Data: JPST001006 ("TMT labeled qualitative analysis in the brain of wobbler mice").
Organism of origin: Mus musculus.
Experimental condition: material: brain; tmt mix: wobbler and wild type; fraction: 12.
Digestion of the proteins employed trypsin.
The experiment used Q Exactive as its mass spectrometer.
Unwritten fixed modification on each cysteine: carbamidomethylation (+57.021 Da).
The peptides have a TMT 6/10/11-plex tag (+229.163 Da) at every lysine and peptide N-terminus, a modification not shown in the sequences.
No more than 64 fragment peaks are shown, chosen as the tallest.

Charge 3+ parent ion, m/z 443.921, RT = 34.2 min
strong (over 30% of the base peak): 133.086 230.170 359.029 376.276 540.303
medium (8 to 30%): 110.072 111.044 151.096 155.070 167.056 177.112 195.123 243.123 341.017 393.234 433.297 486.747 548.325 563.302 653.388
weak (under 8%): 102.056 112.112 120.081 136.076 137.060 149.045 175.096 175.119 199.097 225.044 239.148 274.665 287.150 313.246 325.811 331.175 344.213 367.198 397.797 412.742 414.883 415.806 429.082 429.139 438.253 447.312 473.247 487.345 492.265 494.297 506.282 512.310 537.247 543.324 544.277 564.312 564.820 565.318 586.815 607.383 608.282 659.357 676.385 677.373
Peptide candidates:
* YFIEDGK: 95%
* YFLEDGK: 5%
Mass alone cannot separate the I and L versions.
PTMs: only the fixed ones | Molecular formula: C57[13C]8H98N10[15N]2O17 | Cleavages seen: 6 of 6 | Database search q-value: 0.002 | Residues whose order the peaks leave open: none
Matched peaks for the first candidate: 230.17: tag ion; 540.30: b2; 376.28: y1; 433.30: y2; 548.33: y3; 393.23: b1; 653.39: b3; 102.06: imm(E); 512.31: a2; 120.08: imm(F); 677.37: y4; 659.36: y4-H2O; 274.67: y3++; 136.08: imm(Y)